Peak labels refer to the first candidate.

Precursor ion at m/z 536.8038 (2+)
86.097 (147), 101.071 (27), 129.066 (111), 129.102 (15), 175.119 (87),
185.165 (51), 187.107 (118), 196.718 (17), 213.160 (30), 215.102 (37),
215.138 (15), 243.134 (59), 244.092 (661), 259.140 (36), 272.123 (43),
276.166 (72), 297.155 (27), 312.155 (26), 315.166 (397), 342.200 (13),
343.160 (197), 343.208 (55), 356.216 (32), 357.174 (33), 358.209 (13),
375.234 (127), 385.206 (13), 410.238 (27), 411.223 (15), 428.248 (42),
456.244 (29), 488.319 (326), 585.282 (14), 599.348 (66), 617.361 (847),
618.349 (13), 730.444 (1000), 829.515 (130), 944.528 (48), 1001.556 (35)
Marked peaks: y1 at 175.119; y2 at 276.166; y3 at 375.234; y4 at 488.319; y5 at 617.361; y6 at 730.444; y7 at 829.515; y9 at 1001.556; b2 at 129.066; b3 at 244.092; b4 at 343.160; b5 at 456.244; b6 at 585.282; y2-NH3 at 259.140; y3-NH3 at 358.209; y5-H2O at 599.348; a2 at 101.071; a4 at 315.166; a5 at 428.248; int(VI-CO) at 185.165; int(DV-CO) at 187.107; int(VI) at 213.160; int(DV) at 215.102; int(IE-CO) at 215.138; int(IE) at 243.134; int(GDV) at 272.123; int(VIE) at 342.200; int(IEI) at 356.216; int(GDVI) at 385.206; imm L/I at 86.097
Proposed peptide: AGDVIEIVTR (very high, 99%)
PTMs: none
Backbone bonds with an ion: 9 of 9
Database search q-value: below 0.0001
Protein: RVS167 protein (SMACR_07517, A0A8S8ZZY2)
Protein positions: 428-437
Organism: Sordaria macrospora
Measured neutral mass: 1071.593 Da
Order taken from the database: none

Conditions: Derived from Sordaria macrospora. Sample conditions: strain: R19027 (wild type); genotype: wild type; genome: PRJNA391581; material: mycelium; time: 7 days; medium: BMM liquid medium; method: trypsin digestion, pH 8. Proteins were cut into peptides with trypsin.